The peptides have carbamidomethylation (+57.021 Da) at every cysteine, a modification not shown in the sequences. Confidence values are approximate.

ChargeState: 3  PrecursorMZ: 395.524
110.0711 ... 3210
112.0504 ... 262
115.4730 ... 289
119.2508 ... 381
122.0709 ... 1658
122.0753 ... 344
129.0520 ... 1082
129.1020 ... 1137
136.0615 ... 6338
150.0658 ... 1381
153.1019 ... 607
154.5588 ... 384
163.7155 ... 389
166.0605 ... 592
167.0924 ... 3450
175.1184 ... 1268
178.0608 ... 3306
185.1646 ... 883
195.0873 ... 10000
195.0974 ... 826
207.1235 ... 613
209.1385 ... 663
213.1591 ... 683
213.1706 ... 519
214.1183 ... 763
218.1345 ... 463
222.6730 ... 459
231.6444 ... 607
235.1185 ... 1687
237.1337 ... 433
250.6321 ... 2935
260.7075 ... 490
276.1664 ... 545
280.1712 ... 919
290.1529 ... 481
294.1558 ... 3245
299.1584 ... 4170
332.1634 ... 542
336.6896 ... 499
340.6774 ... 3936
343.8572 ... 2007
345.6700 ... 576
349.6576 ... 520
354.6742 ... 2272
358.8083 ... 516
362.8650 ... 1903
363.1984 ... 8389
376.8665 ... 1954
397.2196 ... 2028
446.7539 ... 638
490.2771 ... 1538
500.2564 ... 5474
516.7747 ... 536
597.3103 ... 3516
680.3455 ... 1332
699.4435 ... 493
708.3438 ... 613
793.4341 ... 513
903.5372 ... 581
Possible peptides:
- GHVLT(ph)PHSTR	0.99
Mods: phosphorylation on T5; Formula: C47H78N17O17P; Calculated monoisotopic mass: 1183.5499 Da; Precursor neutral mass: 1183.550 Da
Fragment ions: b2 (195.0873), y3 (363.1984), y4 (500.2564), y5²⁺ (299.1584), y6-H3PO4²⁺ (340.6774), y5 (597.3103), a2 (167.0924), b3 (294.1558), imm(H) (110.0711), y4²⁺ (250.6321), y7-H3PO4²⁺ (397.2196), precursor-H3PO4³⁺ (362.8650), PH internal (235.1185), b5-H3PO4 (490.2771), y6-H3PO4 (680.3455), y1 (175.1184), VL-CO internal (185.1646), VL internal (213.1591), HV-CO internal (209.1385), y8-H3PO4²⁺ (446.7539), PH-CO internal (207.1235), y2 (276.1664), y7-H3PO4 (793.4341), y5-H2O²⁺ (290.1529), HV internal (237.1337)

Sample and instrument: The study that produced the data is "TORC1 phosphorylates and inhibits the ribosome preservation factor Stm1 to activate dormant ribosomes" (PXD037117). Organisms in this study: Saccharomyces cerevisiae and Homo sapiens. Run on Orbitrap Fusion Lumos.